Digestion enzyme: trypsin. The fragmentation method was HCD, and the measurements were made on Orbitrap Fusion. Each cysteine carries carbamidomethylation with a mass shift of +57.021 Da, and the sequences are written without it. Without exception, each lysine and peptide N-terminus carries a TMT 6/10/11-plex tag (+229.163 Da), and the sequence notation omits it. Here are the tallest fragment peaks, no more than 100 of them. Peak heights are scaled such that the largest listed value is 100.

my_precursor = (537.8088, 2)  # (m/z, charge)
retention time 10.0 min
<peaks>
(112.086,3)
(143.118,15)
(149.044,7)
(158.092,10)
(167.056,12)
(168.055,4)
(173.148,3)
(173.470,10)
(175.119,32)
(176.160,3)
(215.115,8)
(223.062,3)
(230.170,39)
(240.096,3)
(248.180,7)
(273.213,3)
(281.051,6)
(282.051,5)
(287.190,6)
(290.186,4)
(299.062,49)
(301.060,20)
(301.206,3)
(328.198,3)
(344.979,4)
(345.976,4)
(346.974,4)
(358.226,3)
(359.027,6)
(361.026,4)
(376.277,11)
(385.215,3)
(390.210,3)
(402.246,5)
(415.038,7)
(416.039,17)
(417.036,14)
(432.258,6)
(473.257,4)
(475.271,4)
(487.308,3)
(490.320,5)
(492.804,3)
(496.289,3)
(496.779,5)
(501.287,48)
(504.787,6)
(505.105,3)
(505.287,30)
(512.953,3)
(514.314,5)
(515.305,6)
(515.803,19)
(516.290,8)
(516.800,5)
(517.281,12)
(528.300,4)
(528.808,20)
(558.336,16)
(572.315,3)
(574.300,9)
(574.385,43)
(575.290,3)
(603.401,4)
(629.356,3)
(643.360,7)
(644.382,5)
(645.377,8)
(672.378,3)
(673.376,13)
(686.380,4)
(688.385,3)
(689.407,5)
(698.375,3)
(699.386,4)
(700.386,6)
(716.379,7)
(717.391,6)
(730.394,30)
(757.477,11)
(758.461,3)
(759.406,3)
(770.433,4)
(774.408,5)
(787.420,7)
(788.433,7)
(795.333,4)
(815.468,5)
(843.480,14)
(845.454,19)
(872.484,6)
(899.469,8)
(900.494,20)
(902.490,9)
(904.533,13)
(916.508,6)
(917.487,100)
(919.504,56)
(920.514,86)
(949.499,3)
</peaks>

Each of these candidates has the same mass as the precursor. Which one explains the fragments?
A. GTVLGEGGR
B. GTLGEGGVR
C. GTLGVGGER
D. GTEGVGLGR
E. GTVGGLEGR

GTEGVGLGR (D).

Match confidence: firm
Fragment matches: cleaved tag (230.170), y(1) (175.119), b(6) (730.394), prec-H2O++ (528.808), b(8) (900.494), y(6) (558.336), b(7) (843.480), b(5) (673.376), b(3) (517.281), y(1)-NH3 (158.092), b(4) (574.300), a(5) (645.377), y(2)-NH3 (215.115), y(8) (788.433), b(1) (287.190), y(4) (402.246), y(4)-NH3 (385.215), immonium R-NH3 (112.086), y(3)-NH3 (328.198)